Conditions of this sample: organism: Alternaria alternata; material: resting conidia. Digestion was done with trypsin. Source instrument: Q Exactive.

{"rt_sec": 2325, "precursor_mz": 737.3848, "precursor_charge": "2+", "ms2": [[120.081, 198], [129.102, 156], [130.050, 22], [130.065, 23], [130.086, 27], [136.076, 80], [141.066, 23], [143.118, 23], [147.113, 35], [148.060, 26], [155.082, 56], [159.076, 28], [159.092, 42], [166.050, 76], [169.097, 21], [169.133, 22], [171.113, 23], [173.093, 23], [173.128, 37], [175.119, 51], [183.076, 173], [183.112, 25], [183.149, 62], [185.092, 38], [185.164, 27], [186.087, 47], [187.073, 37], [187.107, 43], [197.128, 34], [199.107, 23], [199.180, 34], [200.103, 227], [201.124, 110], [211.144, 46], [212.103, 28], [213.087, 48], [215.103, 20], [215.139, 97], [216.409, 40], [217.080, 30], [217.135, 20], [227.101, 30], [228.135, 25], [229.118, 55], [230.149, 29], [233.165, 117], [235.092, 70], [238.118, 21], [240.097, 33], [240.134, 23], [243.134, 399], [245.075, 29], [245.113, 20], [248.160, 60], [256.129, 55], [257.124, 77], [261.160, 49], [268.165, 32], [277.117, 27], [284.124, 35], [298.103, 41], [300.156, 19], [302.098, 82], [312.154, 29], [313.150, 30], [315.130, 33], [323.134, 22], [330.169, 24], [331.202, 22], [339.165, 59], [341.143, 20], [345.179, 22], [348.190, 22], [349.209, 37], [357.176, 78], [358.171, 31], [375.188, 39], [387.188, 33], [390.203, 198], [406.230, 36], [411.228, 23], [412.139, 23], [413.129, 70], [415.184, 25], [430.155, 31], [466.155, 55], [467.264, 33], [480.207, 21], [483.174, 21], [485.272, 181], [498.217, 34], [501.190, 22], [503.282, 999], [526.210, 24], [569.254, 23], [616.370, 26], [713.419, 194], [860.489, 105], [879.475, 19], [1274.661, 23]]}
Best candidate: AQGEDIFPIPGTTK
Assignment confidence: confident
Mods: none
Chemical formula: C66H104N16O22
Calculated monoisotopic mass: 1472.7511 Da
Error: +2.7 ppm
Bonds covered: 11 of 13
From protein: Aldo-keto reductase yakc [NADP(+)] (AA0117_g10510, A0A177DGT1)
Position in protein: 271-284
Measured neutral mass: 1472.755 Da
Order taken from the database: A1-Q2, E4-D5
Peak annotations: 503.282 y(5); 200.103 b(2); 120.081 imm. F; 713.419 y(7); 485.272 y(5)-18; 183.076 b(2)-17; 129.102 y(1)-18; 233.165 internal IF-28; 201.124 internal DI-28; 860.489 y(8); 302.098 internal GED; 357.176 internal PGTT; 257.124 b(3); 183.149 internal PI-28; 248.160 y(2); 155.082 internal PG; 229.118 internal DI; 256.129 internal PGT; 261.160 internal IF; 186.087 internal QG; 211.144 internal PI; 187.073 internal GE; 349.209 y(3); 406.230 y(4); 147.113 y(1); 315.130 internal QGE; 240.097 b(3)-17; 268.165 internal IPG; 430.155 internal QGED; 217.080 internal ED-28; 245.075 internal ED; 230.149 y(2)-18; 159.076 internal GT; 130.086 y(1)-17; 616.370 y(6); 415.184 internal GEDI; 1274.661 y(12); 141.066 internal GT-18; 331.202 y(3)-18; 501.190 b(5); 238.118 internal PGT-18